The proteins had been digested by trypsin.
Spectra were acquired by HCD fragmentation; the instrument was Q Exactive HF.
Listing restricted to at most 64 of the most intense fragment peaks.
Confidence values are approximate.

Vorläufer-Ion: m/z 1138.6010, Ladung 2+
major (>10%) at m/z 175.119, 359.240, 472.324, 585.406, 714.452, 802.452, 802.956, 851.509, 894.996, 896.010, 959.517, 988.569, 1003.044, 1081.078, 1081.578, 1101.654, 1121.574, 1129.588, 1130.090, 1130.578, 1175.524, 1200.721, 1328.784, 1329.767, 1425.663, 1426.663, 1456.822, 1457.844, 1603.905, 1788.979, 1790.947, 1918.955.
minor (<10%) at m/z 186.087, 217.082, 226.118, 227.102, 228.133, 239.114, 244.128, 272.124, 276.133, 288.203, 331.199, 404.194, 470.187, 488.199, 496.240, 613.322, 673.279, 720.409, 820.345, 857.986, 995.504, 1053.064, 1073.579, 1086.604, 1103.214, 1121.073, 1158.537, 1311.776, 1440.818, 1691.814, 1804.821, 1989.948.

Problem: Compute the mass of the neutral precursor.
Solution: 2275.187 Da = 2 × (m/z − 1.00728).

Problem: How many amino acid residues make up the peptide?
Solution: It has 20 residues.

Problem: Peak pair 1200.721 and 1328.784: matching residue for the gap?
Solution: Between the peaks lies a gap of 128.063, matching glutamine (Q), for which the residue mass is 128.059.

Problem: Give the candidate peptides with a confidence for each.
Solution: DGVSEGQFQQVLHHELLAIR, 0.90

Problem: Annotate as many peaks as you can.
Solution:
175.119 → y1
186.087 → GQ internal
217.082 → SE internal
228.133 → QV internal
244.128 → a3
272.124 → b3
276.133 → QF internal
288.203 → y2
359.240 → y3
404.194 → QFQ internal
470.187 → b5-H2O
472.324 → y4
488.199 → b5
585.406 → y5
673.279 → b7
714.452 → y6
720.409 → y12-NH3^2+
802.452 → y13^2+
802.956 → y13^2+ M+1
820.345 → b8
851.509 → y7
894.996 → y15^2+
959.517 → y16^2+
988.569 → y8
1081.078 → y19^2+
1081.578 → y19^2+ M+1
1101.654 → y9
1129.588 → p-H2O^2+
1130.090 → p-H2O^2+ M+1
1175.524 → b11
1200.721 → y10
1328.784 → y11
1425.663 → b13
1426.663 → b13 M+1
1603.905 → y13
1788.979 → y15

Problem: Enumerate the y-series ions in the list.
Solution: y1, y2, y3, y4, y5, y6, y7, y8, y9, y10, y11, y13, y15, y16 and y19.

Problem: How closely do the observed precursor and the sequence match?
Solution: We calculate m/z 1138.5927, so the error is +7.3 ppm.